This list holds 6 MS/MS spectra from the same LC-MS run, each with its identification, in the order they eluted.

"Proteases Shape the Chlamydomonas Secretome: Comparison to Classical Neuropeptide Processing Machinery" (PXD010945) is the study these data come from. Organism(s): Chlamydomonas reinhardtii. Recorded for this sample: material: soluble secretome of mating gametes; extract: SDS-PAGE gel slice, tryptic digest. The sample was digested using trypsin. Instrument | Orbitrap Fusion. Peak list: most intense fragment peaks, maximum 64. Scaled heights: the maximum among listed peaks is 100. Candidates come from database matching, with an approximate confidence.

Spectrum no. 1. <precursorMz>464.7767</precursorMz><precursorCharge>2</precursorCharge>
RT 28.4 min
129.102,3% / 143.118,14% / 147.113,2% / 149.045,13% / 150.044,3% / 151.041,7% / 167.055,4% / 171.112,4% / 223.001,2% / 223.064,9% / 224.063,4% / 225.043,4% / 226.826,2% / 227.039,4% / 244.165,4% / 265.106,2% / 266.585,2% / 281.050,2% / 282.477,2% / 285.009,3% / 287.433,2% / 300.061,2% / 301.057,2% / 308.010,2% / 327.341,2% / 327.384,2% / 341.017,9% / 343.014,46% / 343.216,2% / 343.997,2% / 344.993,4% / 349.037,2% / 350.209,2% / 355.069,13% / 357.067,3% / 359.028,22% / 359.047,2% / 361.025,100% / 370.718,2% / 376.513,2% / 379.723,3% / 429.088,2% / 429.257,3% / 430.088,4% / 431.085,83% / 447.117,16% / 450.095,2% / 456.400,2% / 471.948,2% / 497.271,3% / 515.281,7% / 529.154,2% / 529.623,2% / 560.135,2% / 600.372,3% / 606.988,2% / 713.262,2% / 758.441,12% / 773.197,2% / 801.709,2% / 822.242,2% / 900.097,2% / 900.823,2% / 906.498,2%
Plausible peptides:
#1 AVGTDKLPK (0.90)
Bonds covered: 5 of 8 | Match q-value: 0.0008 | Protein match: Superoxide dismutase [Mn], mitochondrial (SODA, Q42684)
Peaks accounted for:
147.113 → y1 +K
244.165 → y2 +P
600.372 → y5 +DKL
758.441 → y7 +GT
379.723 → y7^2
429.257 → y8^2 +V
171.112 → b2 +AV
129.102 → y1-18
370.718 → y7-18^2
143.118 → a2

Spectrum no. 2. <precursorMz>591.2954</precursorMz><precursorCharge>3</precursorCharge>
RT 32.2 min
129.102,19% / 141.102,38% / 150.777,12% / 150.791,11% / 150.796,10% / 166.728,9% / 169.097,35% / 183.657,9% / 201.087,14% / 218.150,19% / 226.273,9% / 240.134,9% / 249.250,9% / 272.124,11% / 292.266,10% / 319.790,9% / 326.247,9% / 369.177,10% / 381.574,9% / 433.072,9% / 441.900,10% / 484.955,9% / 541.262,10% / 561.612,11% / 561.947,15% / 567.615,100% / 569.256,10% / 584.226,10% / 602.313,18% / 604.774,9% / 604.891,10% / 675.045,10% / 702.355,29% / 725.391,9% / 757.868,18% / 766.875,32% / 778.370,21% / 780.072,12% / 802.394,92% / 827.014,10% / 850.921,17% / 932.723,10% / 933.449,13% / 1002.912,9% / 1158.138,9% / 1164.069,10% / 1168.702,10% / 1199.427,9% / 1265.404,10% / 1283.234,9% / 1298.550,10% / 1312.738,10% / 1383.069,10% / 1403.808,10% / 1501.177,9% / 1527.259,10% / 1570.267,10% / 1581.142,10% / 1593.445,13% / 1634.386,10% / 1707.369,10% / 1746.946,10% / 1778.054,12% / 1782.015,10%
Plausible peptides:
#1 APAEAEAAKEEAKEEAK (0.90)
Bonds covered: 7 of 16 | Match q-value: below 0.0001 | Protein match: RanBD1 domain-containing protein (CHLRE_15g641000v5, A0A2K3CWV1)
Peaks accounted for:
218.150 → y2 +AK
933.449 → y8
602.313 → y11^2 +AAK
702.355 → y13^2 +AE
766.875 → y14^2 +E
802.394 → y15^2 +A
850.921 → y16^2 +P
567.615 → y16^3
169.097 → b2 +AP
240.134 → b3 +A
369.177 → b4 +E
569.256 → b6 +AE
129.102 → y1-18
757.868 → y14-18^2
141.102 → a2
541.262 → a6
272.124 → int. AEA

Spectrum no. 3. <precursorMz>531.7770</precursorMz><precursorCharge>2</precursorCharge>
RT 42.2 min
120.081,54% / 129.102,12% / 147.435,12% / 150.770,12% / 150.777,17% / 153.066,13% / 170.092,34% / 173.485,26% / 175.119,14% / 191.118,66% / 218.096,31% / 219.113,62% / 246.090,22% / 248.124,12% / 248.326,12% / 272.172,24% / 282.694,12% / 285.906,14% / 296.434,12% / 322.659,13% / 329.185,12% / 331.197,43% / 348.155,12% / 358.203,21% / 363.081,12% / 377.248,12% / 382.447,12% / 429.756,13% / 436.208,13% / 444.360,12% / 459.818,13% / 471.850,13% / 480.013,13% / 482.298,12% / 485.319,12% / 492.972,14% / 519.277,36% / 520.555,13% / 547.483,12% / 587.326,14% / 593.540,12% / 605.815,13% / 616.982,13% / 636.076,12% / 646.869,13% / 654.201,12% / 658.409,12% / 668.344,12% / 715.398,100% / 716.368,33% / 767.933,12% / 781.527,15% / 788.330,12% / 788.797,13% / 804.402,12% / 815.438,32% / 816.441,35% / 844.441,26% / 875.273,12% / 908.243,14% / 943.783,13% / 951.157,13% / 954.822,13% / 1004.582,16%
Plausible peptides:
#1 FAEPVSTPSK (0.90)
Bonds covered: 4 of 9 | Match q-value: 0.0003 | Protein match: Protein kinase domain-containing protein (CHLRE_07g337300v5, A0A2K3DKA8)
Peaks accounted for:
331.197 → y3 +PSK
519.277 → y5 +ST
715.398 → y7 +PV
358.203 → y7^2
844.441 → y8 +E
219.113 → b2 +FA
348.155 → b3 +E
129.102 → y1-18
191.118 → a2
120.081 → imm. F

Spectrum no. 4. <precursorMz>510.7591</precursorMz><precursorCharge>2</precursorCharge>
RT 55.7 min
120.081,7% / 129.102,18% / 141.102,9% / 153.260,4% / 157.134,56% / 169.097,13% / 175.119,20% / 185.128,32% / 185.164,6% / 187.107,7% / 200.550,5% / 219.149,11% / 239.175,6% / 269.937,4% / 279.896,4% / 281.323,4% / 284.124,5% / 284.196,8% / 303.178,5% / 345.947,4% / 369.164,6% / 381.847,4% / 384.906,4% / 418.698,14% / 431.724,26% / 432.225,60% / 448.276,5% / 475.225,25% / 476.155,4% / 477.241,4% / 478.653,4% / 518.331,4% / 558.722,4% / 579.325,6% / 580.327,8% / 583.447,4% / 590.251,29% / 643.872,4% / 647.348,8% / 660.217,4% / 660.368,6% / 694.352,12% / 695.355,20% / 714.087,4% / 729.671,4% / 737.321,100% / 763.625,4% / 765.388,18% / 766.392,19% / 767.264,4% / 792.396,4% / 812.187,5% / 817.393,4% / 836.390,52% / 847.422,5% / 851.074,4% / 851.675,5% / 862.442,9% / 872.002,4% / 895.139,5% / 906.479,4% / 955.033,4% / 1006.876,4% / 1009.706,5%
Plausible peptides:
#1 ALVFDQGDR (0.99)
Bonds covered: 5 of 8 | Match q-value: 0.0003 | Protein match: NAD(P)-binding domain-containing protein (CHLRE_13g578650v5, A0A2K3D072)
Peaks accounted for:
175.119 → y1 +R
475.225 → y4 +QGD
590.251 → y5 +D
737.321 → y6 +F
369.164 → y6^2
836.390 → y7 +V
418.698 → y7^2
185.128 → b2 +AL
284.196 → b3 +V
157.134 → a2
120.081 → imm. F

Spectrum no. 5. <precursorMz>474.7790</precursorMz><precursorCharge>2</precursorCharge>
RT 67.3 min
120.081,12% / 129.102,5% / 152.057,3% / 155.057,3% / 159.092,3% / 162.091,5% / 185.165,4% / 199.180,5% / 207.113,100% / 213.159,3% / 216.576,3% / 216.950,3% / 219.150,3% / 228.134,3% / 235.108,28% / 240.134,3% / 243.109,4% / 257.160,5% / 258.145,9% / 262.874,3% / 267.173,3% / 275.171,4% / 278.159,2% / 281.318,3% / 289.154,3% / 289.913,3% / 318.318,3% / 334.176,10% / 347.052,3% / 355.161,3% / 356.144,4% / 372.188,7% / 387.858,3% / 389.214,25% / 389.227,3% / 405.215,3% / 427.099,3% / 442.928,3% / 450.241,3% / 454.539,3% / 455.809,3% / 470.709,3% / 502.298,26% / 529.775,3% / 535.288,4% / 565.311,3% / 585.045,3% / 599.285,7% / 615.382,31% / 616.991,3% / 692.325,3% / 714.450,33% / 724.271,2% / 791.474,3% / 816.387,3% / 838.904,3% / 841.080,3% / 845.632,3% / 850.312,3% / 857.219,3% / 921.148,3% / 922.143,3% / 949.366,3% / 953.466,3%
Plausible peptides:
#1 SFVLINQK (0.99)
Bonds covered: 5 of 7 | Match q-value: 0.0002 | Protein match: Uncharacterized protein (CHLRE_09g397200v5, A0A2K3DD34)
Peaks accounted for:
275.171 → y2 +QK
389.214 → y3 +N
502.298 → y4 +I
615.382 → y5 +L
714.450 → y6 +V
235.108 → b2 +SF
334.176 → b3 +V
129.102 → y1-18
257.160 → y2-18
258.145 → y2-17
372.188 → y3-17
207.113 → a2
185.165 → int. VL-28
213.159 → int. VL
228.134 → int. IN
243.109 → int. NQ
120.081 → imm. F

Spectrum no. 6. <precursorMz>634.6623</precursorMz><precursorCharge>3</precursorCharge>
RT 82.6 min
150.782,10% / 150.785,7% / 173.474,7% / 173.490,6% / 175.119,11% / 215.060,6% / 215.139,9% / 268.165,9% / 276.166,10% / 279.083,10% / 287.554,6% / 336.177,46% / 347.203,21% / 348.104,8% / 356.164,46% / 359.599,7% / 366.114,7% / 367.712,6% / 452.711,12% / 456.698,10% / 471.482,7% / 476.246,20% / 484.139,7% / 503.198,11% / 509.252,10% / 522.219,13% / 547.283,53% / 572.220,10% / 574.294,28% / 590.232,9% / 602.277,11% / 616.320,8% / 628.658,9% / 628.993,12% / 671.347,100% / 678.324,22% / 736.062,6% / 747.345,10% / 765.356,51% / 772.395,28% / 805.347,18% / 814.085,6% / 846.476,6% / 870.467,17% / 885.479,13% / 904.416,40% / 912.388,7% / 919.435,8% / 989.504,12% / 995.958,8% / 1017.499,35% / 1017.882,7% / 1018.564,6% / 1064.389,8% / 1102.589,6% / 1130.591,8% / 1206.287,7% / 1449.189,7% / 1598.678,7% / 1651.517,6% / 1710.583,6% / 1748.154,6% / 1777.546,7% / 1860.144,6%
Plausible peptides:
#1 EFDRDAAVLLTPPSASGR (0.90)
Bonds covered: 7 of 17 | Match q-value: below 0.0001 | Protein match: Sucrose phosphatase-like domain-containing protein (CHLRE_09g396500v5, A0A2K3DD66)
Peaks accounted for:
175.119 → y1 +R
574.294 → y6
671.347 → y7 +P
336.177 → y7^2
772.395 → y8 +T
885.479 → y9 +L
805.347 → b7
904.416 → b8 +V
452.711 → b8^2
1017.499 → b9 +L
509.252 → b9^2
1130.591 → b10 +L
616.320 → b11^2 +T
989.504 → a9
1102.589 → a10
628.658 → precursor-18^3
628.993 → precursor-17^3
215.139 → int. LT